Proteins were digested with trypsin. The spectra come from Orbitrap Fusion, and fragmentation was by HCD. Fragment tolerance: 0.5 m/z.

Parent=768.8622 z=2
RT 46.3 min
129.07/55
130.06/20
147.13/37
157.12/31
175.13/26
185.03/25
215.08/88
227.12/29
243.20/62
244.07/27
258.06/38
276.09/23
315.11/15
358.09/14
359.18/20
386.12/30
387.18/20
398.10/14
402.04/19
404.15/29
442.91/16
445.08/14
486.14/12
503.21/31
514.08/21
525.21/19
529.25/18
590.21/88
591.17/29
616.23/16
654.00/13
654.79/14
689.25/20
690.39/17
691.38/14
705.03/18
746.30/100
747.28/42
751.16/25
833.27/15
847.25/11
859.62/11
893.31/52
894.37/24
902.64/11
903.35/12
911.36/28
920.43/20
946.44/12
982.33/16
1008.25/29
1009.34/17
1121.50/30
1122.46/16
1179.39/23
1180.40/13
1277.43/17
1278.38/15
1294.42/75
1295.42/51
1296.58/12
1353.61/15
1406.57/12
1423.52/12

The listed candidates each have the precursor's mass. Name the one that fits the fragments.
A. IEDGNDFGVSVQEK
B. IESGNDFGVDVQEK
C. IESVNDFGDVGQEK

Choose A, IEDGNDFGVSVQEK.

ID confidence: confident
Fragment annotation: y(1)-H2O = 129.07, y(1) = 147.13, a(2) = 215.08, b(2) = 243.20, y(2)-H2O = 258.06, y(2) = 276.09, b(3) = 358.09, y(3)-H2O = 386.12, y(3) = 404.15, y(4)-NH3 = 486.14, y(4) = 503.21, b(5) = 529.25, y(5) = 590.21, y(5) isotope = 591.17, a(6) = 616.23, y(6) = 689.25, y(7) = 746.30, y(7) isotope = 747.28, y(8) = 893.31, y(8) isotope = 894.37, y(9) = 1008.25, y(9) isotope = 1009.34, y(11) = 1179.39, y(11) isotope = 1180.40, y(12)-NH3 = 1277.43, y(12)-NH3 isotope = 1278.38, y(12) = 1294.42, y(12) isotope = 1295.42, y(13)-NH3 = 1406.57, y(13) = 1423.52